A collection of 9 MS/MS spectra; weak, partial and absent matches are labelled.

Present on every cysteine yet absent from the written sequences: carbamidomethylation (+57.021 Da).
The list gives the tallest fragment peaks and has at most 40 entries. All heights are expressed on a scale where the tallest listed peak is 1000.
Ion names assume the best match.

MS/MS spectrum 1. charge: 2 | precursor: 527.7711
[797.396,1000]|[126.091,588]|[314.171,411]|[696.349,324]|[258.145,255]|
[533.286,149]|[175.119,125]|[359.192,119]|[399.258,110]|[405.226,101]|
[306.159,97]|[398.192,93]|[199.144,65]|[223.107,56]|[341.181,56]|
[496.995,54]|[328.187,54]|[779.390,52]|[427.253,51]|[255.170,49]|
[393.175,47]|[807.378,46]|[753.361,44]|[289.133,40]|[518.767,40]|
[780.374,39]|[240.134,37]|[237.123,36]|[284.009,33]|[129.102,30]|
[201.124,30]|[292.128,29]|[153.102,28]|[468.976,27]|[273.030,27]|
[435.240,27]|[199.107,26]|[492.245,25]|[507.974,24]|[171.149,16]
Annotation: 175.119 (y1) | 240.134 (b2-18) | 258.145 (b2) | 289.133 (y2-17) | 292.128 (YQ internal) | 306.159 (y2) | 341.181 (b3-18) | 359.192 (b3) | 393.175 (TYQ internal) | 405.226 (y3) | 492.245 (TYQV internal) | 518.767 (parent-18^2+) | 533.286 (y4) | 696.349 (y5) | 779.390 (y6-18) | 780.374 (y6-17) | 797.396 (y6)
Best match: [Acetyl]-SKTYQVMR 98%
Calculated mass: 1053.5277 Da; Backbone bonds with an ion: 6 of 7; Source protein: Musculoskeletal embryonic nuclear protein 1 (MUSTN1, Q8IVN3); Location: 38-45; Taxon: Homo sapiens; Neutral mass: 1053.528 Da

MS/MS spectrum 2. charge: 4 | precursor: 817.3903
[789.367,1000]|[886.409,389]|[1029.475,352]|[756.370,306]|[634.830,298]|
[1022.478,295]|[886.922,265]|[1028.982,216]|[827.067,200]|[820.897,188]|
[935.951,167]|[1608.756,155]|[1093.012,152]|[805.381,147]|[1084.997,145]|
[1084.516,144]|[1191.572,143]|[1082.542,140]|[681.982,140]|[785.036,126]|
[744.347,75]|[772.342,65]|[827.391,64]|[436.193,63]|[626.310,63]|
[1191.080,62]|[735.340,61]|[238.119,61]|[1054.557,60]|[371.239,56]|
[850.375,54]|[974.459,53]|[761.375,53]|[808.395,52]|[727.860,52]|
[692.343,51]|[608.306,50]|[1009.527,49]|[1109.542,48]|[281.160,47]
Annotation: 281.160 (y7^3+) | 371.239 (y3) | 608.306 (PPVQGE internal) | 626.310 (y12-17^2+) | 634.830 (y12^2+) | 692.343 (y13^2+) | 727.860 (y14^2+) | 756.370 (y15^2+) | 761.375 (a6) | 772.342 (b6-17) | 789.367 (b6) | 805.381 (b14-17^2+) | 820.897 (y16^2+) | 935.951 (y18^2+) | 1009.527 (y10-17) | 1028.982 (y20^2+) | 1029.475 (y20^2+ isotope) | 1082.542 (b9) | 1093.012 (y21^2+) | 1191.080 (y23^2+) | 1191.572 (y23^2+ isotope) | 1608.756 (b14-18)
Best match: [Carbamyl]-RPQYSNPPVQGEVMEGADNQGAGEQGRPVR 90%
Calculated mass: 3265.5283 Da; Backbone bonds with an ion: 12 of 29; Source protein: Y-box-binding protein 1 (YBX1, P67809); Location: 205-234; Taxon: Homo sapiens; Neutral mass: 3265.532 Da

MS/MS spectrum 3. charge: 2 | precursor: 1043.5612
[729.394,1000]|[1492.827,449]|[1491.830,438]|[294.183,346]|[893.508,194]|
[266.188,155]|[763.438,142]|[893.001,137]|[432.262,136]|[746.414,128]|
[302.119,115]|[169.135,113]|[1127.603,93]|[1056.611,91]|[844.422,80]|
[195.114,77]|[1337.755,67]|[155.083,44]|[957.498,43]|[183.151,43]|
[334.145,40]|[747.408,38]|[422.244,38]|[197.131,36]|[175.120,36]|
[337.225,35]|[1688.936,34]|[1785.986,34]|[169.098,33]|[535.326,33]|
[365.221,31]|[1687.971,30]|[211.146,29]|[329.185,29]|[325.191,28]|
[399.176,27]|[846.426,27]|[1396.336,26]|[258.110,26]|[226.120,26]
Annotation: 155.083 (PG internal) | 169.098 (PA internal) | 169.135 (PV-28 internal) | 175.120 (y1) | 183.151 (PL-28 internal) | 195.114 (PP internal) | 197.131 (PV internal) | 211.146 (PL internal) | 226.120 (QP internal) | 258.110 (AEG internal) | 294.183 (PPV internal) | 302.119 (b2) | 325.191 (GPLG internal) | 365.221 (PGPL internal) | 399.176 (b3) | 422.244 (QPPV internal) | 432.262 (y4) | 535.326 (PGPLGL internal) | 729.394 (y7) | 746.414 (y15^2+) | 844.422 (y8) | 846.426 (b8) | 893.001 (y18^2+) | 893.508 (y18^2+ isotope) | 957.498 (y9) | 1127.603 (y11) | 1337.755 (y13) | 1491.830 (y15) | 1492.827 (y15 isotope) | 1687.971 (y17)
Best match: [Acetyl]-MQPPVPGPLGLLDPAEGLSR 99%
Calculated mass: 2085.0929 Da; Backbone bonds with an ion: 11 of 19; Source protein: Transmembrane protein 255B (TMEM255B, Q8WV15); Location: 1-20; Taxon: Homo sapiens; Neutral mass: 2085.108 Da

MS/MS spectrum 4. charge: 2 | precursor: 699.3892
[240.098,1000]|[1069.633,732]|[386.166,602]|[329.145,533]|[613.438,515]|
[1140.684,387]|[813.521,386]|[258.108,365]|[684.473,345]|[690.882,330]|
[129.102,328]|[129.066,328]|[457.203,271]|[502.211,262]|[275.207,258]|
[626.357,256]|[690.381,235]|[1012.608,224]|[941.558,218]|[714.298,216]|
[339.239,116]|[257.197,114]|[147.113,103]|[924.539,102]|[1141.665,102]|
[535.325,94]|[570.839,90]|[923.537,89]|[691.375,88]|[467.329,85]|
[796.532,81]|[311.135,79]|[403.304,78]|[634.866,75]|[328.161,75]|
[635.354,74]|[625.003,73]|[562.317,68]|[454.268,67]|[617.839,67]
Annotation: 129.066 (AG internal) | 129.102 (y1-18) | 147.113 (y1) | 240.098 (b2-18) | 257.197 (y2-18) | 258.108 (b2) | 275.207 (y2) | 311.135 (b3-18) | 328.161 (QAGA internal) | 329.145 (b3) | 339.239 (PIK internal) | 386.166 (b4) | 403.304 (y3) | 457.203 (b5) | 535.325 (y10^2+) | 570.839 (y11^2+) | 613.438 (y5) | 626.357 (y12-17^2+) | 634.866 (y12^2+) | 684.473 (y6) | 690.381 (parent-18^2+) | 690.882 (parent-17^2+) | 714.298 (b7) | 813.521 (y7) | 924.539 (y8-17) | 1012.608 (y9) | 1069.633 (y10) | 1140.684 (y11)
Best match: [Acetyl]-SQAGAQEAPIKKK 99%
Calculated mass: 1396.7674 Da; Backbone bonds with an ion: 11 of 12; Source protein: Musculoskeletal embryonic nuclear protein 1 (MUSTN1, Q8IVN3); Location: 2-14; Taxon: Homo sapiens; Neutral mass: 1396.764 Da

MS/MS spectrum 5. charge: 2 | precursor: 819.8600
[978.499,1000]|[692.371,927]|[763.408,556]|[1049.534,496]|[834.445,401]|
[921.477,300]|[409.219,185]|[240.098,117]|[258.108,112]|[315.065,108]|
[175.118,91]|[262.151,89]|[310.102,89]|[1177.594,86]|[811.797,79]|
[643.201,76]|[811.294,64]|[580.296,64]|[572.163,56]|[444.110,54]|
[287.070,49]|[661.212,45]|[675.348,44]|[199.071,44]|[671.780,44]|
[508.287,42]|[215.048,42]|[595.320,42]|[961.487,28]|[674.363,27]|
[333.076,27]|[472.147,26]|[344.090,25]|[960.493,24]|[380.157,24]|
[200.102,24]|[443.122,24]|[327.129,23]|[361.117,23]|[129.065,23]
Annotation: 129.065 (AG internal) | 175.118 (y1) | 200.102 (QA internal) | 240.098 (EQ-18 internal) | 258.108 (EQ internal) | 262.151 (y2) | 409.219 (y3) | 508.287 (y4) | 580.296 (y12-18^2+) | 595.320 (y5) | 674.363 (y6-18) | 675.348 (y6-17) | 692.371 (y6) | 763.408 (y7) | 834.445 (y8) | 921.477 (y9) | 960.493 (y10-18) | 978.499 (y10) | 1049.534 (y11) | 1177.594 (y12)
Best match: [Carbamyl]-ECEQAGSAAPSVFSR 99%
Calculated mass: 1637.7104 Da; Backbone bonds with an ion: 12 of 14; Source protein: Musculoskeletal embryonic nuclear protein 1 (MUSTN1, Q8IVN3); Location: 46-60; Taxon: Homo sapiens; Neutral mass: 1637.705 Da

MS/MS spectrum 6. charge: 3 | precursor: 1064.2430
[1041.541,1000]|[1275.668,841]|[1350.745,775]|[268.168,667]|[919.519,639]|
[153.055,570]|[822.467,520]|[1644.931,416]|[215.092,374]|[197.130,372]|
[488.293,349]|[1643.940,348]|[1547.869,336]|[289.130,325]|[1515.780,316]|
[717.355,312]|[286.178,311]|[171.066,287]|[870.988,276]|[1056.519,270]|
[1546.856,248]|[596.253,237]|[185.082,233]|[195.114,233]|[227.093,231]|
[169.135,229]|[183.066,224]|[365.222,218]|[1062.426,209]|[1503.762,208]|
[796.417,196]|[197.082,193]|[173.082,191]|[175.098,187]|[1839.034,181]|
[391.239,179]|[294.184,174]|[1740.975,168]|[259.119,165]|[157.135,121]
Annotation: 268.168 (PAV internal) | 294.184 (VPP internal) | 365.222 (PPAV internal) | 391.239 (VPPP internal) | 488.293 (PPPPV internal) | 717.355 (y6) | 822.467 (y16^2+) | 870.988 (y17^2+) | 919.519 (y18^2+) | 1041.541 (y10) | 1350.745 (y13) | 1546.856 (y15) | 1547.869 (y15 isotope) | 1643.940 (y16) | 1644.931 (y16 isotope) | 1740.975 (y17)
Best match: VSTETSSPLSPPAVPPPPVPVLPGAVPSQTER 60%
Neutral mass: 3189.707 Da

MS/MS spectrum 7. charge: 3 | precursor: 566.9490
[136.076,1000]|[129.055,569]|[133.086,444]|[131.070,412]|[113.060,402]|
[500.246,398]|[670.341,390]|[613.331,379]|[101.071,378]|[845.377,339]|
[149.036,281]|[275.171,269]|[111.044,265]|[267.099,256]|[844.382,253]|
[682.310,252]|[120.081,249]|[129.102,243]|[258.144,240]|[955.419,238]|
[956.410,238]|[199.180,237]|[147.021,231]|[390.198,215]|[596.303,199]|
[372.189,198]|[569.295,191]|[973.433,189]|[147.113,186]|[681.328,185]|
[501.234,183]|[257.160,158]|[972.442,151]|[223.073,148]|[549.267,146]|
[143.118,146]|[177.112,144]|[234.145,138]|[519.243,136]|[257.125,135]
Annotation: 101.071 (immonium Q) | 129.102 (y1-18) | 136.076 (immonium Y) | 147.113 (y1) | 257.125 (QQ internal) | 257.160 (y2-18) | 258.144 (y2-17) | 275.171 (y2) | 372.189 (b4) | 390.198 (y3) | 500.246 (b5) | 501.234 (y4-18) | 519.243 (y4) | 596.303 (b6-17) | 613.331 (b6) | 682.310 (y5) | 845.377 (y6) | 955.419 (y7-18) | 956.410 (y7-17) | 973.433 (y7)
Best match: SGVQQLIQYYQ[Deamidated]DQK 95%
Calculated mass: 1697.8261 Da; Backbone bonds with an ion: 10 of 13; Source protein: Apolipoprotein F (APOF, Q13790); Location: 251-264; Taxon: Homo sapiens; Neutral mass: 1697.825 Da

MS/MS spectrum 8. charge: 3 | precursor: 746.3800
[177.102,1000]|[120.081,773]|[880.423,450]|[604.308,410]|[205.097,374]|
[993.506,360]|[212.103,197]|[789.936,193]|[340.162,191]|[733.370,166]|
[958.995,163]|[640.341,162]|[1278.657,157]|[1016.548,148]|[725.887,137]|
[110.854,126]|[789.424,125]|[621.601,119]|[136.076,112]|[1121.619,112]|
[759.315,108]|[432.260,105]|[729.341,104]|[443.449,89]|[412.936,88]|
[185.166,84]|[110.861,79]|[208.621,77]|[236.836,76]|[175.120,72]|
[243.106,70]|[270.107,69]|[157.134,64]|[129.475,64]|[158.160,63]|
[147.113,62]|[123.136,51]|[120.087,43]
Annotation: 120.081 (immonium F) | 147.113 (y1) | 177.102 (a2) | 205.097 (b2) | 212.103 (PN internal) | 340.162 (PNQ internal) | 432.260 (y3) | 604.308 (y5) | 789.424 (y14^2+) | 880.423 (y7) | 958.995 (y17^2+) | 993.506 (y8) | 1278.657 (y11)
Best match: GFDPNQLSVATLLFEGDREK with an M+1 precursor 90%
Calculated mass: 2235.1172 Da; Backbone bonds with an ion: 9 of 19; Source protein: Alkyldihydroxyacetonephosphate synthase, peroxisomal (AGPS, O00116); Location: 457-476; Taxon: Homo sapiens; Neutral mass: 2236.118 Da (M+1 peak)

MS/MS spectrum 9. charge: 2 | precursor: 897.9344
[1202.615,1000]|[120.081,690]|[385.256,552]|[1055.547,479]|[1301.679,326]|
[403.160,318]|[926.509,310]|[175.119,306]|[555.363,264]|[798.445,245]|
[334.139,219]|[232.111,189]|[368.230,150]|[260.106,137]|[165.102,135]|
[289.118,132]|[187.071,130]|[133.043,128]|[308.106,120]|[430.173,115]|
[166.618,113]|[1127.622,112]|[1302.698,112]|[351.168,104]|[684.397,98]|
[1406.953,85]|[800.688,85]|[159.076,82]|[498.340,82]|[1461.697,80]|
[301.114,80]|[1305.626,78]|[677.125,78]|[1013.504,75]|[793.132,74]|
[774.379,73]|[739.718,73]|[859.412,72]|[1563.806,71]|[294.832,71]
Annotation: 120.081 (immonium F) | 133.043 (immonium C(cam)) | 159.076 (a2) | 175.119 (y1) | 187.071 (b2) | 232.111 (CV-28 internal) | 260.106 (CV internal) | 301.114 (NQ[Deamidated]G internal) | 308.106 (FC internal) | 334.139 (b3) | 368.230 (y3-17) | 385.256 (y3) | 498.340 (y4) | 555.363 (y5) | 684.397 (y6) | 798.445 (y7) | 926.509 (y8) | 1055.547 (y9) | 1202.615 (y10) | 1301.679 (y11) | 1461.697 (y12)
Best match: DAFCVFEQNQ[Deamidated]GLPLR 90% / DAFCVFEQN[Deamidated]QGLPLR 5%
Too few site-determining ions to place the modification firmly.
Calculated mass: 1793.8407 Da; Backbone bonds with an ion: 12 of 14; Source protein: Amine oxidase [copper-containing] 3 (AOC3, Q16853); Location: 427-441; Taxon: Homo sapiens; Neutral mass: 1793.854 Da

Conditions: Sample from Homo sapiens. Peptides were produced with trypsin as the protease. The technique used to fragment the peptides was HCD.